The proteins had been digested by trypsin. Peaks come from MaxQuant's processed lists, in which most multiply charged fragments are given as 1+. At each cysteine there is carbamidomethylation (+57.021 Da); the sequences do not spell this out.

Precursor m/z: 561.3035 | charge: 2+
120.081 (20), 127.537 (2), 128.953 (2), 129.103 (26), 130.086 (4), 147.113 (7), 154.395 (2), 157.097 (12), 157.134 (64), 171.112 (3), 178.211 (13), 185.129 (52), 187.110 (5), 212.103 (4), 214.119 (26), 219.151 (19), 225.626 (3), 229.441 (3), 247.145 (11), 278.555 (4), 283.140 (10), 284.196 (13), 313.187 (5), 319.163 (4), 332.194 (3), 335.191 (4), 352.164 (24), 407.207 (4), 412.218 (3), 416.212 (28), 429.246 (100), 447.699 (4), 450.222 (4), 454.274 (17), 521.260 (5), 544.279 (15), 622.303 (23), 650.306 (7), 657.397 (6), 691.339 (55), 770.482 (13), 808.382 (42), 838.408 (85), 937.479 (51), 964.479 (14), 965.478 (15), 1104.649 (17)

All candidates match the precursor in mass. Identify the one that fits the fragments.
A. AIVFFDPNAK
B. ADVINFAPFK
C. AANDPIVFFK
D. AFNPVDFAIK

A, which is AIVFFDPNAK. Matched b and y fragment ions: 9 for A, 1 for B, 1 for C and 1 for D.

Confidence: 99%
Peak annotations: [(429.246, "y4"), (838.408, "y7"), (157.134, "a2"), (691.339, "y6"), (185.129, "b2"), (937.479, "y8"), (129.103, "y1-H2O"), (120.081, "F immonium"), (219.151, "internal VF-CO"), (544.279, "y5"), (284.196, "b3"), (247.145, "internal VF"), (283.140, "internal PNA"), (147.113, "y1"), (212.103, "internal PN"), (130.086, "y1-NH3"), (412.218, "y4-NH3"), (332.194, "y3")]